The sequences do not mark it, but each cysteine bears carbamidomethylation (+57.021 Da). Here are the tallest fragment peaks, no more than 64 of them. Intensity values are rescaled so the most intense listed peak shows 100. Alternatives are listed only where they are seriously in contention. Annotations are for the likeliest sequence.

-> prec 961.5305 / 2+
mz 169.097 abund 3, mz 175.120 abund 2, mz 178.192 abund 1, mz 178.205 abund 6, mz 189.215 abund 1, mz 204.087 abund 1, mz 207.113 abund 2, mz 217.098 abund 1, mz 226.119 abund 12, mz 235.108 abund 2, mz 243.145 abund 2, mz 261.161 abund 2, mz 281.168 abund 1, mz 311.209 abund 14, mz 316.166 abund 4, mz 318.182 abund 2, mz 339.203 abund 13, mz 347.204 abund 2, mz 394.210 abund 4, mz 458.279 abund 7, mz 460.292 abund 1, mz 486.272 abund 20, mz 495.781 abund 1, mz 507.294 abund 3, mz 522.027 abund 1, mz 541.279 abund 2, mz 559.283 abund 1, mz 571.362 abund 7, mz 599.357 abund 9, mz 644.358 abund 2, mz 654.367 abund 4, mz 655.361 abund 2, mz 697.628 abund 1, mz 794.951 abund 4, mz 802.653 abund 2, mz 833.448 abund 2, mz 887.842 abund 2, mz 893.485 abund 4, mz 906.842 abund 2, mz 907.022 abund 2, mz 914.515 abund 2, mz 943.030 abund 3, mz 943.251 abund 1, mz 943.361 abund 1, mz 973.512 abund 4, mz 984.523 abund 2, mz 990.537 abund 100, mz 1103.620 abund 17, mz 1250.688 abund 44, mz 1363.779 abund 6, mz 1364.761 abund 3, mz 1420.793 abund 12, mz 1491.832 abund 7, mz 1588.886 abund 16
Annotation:
| m/z | ion |
|---|---|
| 175.120 | y1 |
| 347.204 | y3 |
| 460.292 | y4 |
| 893.485 | y8 |
| 990.537 | y9 |
| 1103.620 | y10 |
| 1250.688 | y11 |
| 1363.779 | y12 |
| 1420.793 | y13 |
| 1491.832 | y14 |
| 1588.886 | y15 |
| 794.951 | y15++ |
| 235.108 | b2 |
| 559.283 | b6 |
| 973.512 | y9-NH3 |
| 217.098 | b2-H2O |
| 316.166 | b3-H2O |
| 541.279 | b6-H2O |
| 654.367 | b7-H2O |
| 914.515 | b9-H2O |
| 207.113 | a2 |
| 169.097 | int. PA |
| 226.119 | int. PAG |
| 261.161 | int. IF |
| 318.182 | int. GIF |
| 339.203 | int. PAGI |
| 486.272 | int. PAGIF |
| 599.357 | int. PAGIFI |
Best candidate: FSVPAGIFIPSFQALTAR (prob. 0.99)
Mods: none
Mass error: +0.1 ppm
Share of listed intensity explained: 80%
Bond coverage: 12 of 17
Order not fixed by the main ion series: F1-S2, S11-A14, T16-A17

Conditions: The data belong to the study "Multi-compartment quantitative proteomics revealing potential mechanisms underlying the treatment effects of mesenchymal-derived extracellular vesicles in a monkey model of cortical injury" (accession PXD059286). This one is from Macaca mulatta. Digest: trypsin. Acquisition details: instrument Orbitrap Fusion Lumos, fragmentation HCD.